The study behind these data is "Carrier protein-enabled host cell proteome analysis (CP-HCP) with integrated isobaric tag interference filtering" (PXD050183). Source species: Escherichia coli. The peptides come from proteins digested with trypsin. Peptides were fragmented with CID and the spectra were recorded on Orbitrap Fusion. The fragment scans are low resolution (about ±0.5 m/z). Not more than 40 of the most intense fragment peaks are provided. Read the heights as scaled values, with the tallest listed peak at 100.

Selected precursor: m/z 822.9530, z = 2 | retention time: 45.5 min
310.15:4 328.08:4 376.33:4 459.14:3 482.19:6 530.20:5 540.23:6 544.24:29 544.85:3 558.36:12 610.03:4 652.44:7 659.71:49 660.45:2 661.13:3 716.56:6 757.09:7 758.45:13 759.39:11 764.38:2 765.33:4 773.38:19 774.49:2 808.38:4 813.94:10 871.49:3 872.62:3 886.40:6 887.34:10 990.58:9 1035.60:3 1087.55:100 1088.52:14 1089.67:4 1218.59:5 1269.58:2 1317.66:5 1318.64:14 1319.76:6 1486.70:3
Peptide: VPETMPPQLFEK(tmt)
Match confidence: 99%
Modifications: a TMT 6/10/11-plex tag on K12
Molecular formula: C73[13C]4H122N15[15N]O21S
Backbone bonds with an ion: 7 of 11
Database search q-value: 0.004
Taxon: Escherichia coli
Residues the ladder does not order: P2-E3, P7-L9, F10-E11
Fragment annotation: 376.33 -> y1; 530.20 -> a5; 540.23 -> b5-H2O; 544.24 -> y7 2+; 558.36 -> b5; 610.03 -> y8 2+; 652.44 -> y3; 660.45 -> y9 2+; 773.38 -> y11 2+; 813.94 -> prec-H2O 2+; 990.58 -> y6; 1087.55 -> y7; 1088.52 -> y7 isotope; 1218.59 -> y8; 1269.58 -> b11